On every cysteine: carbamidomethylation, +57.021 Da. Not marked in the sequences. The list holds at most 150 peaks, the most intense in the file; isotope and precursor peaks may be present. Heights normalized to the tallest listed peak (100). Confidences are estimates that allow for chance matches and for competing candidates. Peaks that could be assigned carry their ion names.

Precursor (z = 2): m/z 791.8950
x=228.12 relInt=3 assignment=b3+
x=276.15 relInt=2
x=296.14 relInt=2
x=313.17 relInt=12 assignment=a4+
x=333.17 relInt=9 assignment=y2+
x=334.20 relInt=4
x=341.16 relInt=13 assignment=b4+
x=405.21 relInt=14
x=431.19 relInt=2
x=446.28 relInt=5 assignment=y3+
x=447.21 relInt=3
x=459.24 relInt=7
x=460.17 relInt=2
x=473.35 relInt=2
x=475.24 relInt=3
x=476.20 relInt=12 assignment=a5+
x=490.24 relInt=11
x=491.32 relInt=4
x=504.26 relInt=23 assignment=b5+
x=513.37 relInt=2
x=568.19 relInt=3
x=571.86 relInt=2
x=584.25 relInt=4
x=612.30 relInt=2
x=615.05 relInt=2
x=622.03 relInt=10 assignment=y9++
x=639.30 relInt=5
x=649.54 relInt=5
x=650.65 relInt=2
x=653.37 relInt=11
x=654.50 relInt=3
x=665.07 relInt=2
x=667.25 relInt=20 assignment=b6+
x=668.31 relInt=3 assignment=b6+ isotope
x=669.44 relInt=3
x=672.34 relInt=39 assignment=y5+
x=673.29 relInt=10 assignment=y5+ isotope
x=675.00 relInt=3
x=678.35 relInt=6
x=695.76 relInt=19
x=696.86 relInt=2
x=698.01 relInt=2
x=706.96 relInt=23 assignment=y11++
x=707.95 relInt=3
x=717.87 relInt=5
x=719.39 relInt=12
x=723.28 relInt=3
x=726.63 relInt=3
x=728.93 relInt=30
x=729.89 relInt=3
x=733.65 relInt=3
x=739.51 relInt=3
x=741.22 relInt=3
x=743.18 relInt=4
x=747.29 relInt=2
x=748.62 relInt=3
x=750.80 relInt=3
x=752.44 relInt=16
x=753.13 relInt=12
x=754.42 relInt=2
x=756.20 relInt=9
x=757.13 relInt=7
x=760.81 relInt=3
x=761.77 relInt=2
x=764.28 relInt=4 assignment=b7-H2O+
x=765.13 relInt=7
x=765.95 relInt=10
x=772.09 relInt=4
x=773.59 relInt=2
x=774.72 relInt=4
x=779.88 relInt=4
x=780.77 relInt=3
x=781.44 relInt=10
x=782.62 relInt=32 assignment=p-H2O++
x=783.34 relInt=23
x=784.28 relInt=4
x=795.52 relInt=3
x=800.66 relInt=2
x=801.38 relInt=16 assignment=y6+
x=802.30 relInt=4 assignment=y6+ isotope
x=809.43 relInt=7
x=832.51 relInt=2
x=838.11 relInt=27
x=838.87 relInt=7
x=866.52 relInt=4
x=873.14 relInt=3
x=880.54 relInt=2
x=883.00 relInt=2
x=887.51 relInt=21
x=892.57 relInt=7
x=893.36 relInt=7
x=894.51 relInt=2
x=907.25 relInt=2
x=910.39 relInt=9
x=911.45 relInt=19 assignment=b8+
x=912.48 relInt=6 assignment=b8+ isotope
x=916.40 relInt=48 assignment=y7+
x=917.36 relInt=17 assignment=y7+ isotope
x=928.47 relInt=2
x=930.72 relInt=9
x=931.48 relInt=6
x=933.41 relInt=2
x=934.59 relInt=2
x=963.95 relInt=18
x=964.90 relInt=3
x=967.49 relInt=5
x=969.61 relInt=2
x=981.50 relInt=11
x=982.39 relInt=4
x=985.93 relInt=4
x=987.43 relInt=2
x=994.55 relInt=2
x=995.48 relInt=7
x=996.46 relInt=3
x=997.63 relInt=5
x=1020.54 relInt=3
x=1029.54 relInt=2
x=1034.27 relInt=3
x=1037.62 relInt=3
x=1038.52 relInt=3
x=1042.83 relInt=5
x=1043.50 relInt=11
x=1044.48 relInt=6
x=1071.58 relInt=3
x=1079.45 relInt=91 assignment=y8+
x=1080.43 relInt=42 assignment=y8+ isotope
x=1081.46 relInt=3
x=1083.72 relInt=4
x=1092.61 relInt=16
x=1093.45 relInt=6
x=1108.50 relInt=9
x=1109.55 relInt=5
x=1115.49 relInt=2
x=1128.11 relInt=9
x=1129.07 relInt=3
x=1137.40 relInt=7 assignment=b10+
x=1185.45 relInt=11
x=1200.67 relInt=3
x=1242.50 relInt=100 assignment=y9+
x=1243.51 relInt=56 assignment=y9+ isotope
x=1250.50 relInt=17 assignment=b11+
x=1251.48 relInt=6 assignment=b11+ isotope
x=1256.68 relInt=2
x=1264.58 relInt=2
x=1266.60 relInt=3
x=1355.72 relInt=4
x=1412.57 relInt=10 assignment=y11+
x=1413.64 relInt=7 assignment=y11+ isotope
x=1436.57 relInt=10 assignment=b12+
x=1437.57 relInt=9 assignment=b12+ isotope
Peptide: AVGLYYDEPELWK (confidence 99%)
Formula: C76H107N15O22; Precursor error: +2.5 ppm; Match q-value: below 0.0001; Protein match: Glycogen synthase (glgA, A0AAC9QTK7); Order not shown by the fragments: A1-V2, P9-E10

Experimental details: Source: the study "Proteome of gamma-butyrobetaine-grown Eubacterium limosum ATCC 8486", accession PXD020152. The biological source of the sample is Eubacterium limosum. Conditions of this sample: strain: ATCC 8486; genome: CP019962.1; material: cells; treatment: gamma-butyrobetaine as growth substrate; dose: 50 mM; medium: defined anaerobic low salt medium. Proteins were subjected to digestion with trypsin. Measured on Orbitrap Fusion. Low-resolution MS/MS; allow 0.5 m/z on fragment masses.